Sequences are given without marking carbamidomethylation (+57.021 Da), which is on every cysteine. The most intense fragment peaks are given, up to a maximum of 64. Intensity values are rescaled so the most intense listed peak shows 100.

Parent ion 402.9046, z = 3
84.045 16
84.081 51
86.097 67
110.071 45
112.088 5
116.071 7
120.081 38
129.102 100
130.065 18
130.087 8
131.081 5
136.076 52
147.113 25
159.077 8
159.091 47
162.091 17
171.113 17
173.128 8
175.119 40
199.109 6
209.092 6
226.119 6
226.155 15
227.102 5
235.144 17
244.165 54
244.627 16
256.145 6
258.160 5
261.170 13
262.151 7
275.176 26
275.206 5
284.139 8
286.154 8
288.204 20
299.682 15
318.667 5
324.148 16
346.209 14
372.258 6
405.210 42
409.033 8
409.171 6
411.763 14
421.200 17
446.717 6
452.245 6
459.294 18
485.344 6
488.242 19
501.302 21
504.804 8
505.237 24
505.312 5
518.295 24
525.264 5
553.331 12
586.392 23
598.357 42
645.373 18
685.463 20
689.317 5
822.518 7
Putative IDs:
  TPWHVTIKPK, 99%
Chemical formula: C58H91N15O13
Theoretical neutral mass: 1205.6921 Da
Mass error: -0.1 ppm
Explained intensity: 46%
Backbone bonds with an ion: 9 of 9
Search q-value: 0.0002
Protein match: Complement C2 (C2, P06681)
Residues whose order the peaks leave open: none
Peaks accounted for:
147.113 y1 +K
244.165 y2 +P
372.258 y3 +K
485.344 y4 +I
586.392 y5 +T
685.463 y6 +V
822.518 y7 +H
411.763 y7^2
504.804 y8^2 +W
553.331 y9^2 +P
199.109 b2 +TP
129.102 y1-H2O
130.087 y1-NH3
226.155 y2-H2O
171.113 a2
421.200 PWH internal
84.081 Imm-K-NH3
86.097 Imm-L/I
110.071 Imm-H
159.091 Imm-W

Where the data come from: Species: Homo sapiens. Proteins were digested with trypsin. Instrument: Q Exactive HF.